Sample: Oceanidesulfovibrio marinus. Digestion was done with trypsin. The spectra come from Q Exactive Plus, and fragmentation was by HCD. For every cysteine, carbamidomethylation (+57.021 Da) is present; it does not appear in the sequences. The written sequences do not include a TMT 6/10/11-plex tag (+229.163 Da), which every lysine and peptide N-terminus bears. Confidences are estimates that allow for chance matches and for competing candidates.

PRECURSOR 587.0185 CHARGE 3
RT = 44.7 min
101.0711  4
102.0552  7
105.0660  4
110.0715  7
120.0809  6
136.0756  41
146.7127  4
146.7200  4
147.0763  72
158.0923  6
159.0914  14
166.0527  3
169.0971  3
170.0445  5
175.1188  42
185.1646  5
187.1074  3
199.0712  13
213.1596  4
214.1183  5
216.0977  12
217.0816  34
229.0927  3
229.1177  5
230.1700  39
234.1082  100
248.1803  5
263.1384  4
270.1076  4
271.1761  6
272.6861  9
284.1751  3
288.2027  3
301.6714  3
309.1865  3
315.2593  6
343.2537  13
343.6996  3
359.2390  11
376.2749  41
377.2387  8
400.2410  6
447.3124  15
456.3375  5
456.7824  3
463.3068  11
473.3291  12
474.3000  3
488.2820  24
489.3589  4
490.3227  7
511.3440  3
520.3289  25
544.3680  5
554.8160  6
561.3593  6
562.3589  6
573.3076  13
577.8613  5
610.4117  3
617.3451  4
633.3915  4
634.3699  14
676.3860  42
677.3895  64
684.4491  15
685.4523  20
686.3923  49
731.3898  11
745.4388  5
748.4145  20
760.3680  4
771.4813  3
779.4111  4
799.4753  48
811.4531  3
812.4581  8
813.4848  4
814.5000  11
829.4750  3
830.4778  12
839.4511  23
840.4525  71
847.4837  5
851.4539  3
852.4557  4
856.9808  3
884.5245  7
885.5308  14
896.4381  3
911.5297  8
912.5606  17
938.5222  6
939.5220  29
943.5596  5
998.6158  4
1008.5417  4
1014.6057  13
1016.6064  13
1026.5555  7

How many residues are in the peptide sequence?
A total of 12 residues.

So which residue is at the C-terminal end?
That is lysine (K).

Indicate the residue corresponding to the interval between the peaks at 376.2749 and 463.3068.
They sit 87.0319 apart, and that matches serine (S) (residue mass 87.0320).

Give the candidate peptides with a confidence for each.
DVELILVNNGSK, probability 99%

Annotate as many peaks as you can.
102.0552,Imm-E
230.1700,cleaved tag
376.2749,y1
463.3068,y2
520.3289,y3
573.3076,b3
617.3451,y4-NH3
634.3699,y4
686.3923,b4
731.3898,y5-NH3
748.4145,y5
771.4813,a5
799.4753,b5
829.4750,y6-H2O
847.4837,y6
912.5606,b6
Likely co-fragmented peptide: LLLDEAIR (2+, m/z 586.37): y1 175.1188, y2 288.2027, y3 359.2390, b2 456.3375, y4 488.2820, b4 684.4491, b6 884.5245